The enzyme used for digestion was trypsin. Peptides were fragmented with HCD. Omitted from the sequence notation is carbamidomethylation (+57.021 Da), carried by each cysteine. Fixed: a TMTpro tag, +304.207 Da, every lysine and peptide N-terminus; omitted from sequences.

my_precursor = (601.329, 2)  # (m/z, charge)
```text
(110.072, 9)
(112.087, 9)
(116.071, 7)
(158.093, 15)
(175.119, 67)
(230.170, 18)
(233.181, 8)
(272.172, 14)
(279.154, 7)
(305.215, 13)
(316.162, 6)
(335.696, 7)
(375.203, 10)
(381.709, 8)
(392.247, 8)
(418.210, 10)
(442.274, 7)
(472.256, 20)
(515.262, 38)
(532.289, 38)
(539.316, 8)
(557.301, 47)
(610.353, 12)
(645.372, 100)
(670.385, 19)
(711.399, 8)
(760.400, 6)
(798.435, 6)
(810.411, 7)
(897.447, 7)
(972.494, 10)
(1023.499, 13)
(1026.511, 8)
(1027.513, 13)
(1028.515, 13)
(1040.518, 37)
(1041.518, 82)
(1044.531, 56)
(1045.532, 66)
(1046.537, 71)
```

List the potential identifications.
1. SFATSASAR (high)

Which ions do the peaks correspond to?
112.09: imm. R-NH3
158.09: y1-NH3
175.12: y1
305.22: tag ion
316.16: y3-NH3
392.25: b1
539.32: b2
610.35: b3
711.40: b4
798.44: b5
810.41: y8

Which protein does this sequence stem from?
Actin remodeling regulator NHS (NHS, Q6T4R5, Homo sapiens), residues 1592 to 1600.

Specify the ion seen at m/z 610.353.
The ion b3 gives the peak at m/z 610.353; it corresponds to the first 3 residues (SFA), charge 1+.